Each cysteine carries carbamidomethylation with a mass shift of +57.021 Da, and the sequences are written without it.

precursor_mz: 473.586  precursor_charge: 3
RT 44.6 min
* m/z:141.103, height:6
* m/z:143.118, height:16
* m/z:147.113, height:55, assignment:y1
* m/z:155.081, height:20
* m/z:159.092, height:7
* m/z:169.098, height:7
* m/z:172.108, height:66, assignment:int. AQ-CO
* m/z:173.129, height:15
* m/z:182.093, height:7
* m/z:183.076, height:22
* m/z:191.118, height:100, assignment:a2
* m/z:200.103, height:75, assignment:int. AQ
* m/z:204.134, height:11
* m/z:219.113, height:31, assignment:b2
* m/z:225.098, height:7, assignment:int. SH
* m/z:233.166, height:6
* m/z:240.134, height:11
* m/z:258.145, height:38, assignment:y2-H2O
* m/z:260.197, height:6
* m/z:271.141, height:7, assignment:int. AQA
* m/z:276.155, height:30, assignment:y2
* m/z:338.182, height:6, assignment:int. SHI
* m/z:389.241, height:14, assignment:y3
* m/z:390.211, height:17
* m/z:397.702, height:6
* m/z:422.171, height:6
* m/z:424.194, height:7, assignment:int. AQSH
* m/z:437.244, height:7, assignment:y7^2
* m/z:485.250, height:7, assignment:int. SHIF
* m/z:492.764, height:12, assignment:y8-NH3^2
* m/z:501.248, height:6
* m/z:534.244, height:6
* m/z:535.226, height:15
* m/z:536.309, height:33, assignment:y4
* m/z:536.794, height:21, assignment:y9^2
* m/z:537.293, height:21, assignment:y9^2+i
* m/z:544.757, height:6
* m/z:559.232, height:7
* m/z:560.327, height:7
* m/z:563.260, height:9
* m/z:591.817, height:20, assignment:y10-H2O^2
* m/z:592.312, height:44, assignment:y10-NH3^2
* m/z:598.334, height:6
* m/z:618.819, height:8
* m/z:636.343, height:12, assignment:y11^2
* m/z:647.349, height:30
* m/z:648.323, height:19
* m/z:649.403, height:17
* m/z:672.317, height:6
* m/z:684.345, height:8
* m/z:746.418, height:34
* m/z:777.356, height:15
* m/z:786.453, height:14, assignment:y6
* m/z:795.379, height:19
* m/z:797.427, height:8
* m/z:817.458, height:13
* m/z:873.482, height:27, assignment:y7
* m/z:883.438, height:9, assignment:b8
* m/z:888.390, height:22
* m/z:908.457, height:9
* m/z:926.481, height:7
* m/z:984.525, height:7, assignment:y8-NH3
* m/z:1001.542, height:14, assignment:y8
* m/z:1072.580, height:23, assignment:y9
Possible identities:
1. FAQAQSHIFIEK	0.99
Modified residues: none
Formula: C66H99N17O18
Share of listed intensity explained: 62%
Cleavages seen: 10 of 11
Source protein: Pregnancy zone protein (Pzp, Q61838)
Position in protein: 1062-1073
Taxon: Mus musculus
Cleavage: one end was not made by the enzyme

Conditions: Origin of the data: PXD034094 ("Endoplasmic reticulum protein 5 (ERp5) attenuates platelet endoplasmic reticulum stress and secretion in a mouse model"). Source organism: Mus musculus. Recorded for this sample: genotype: wild type; material: platelet releasate; treatment: thrombin 0.5 U/ml; time: 5 min; sex: male. Protease used: trypsin. Instrument = Q Exactive HF; fragmentation = HCD.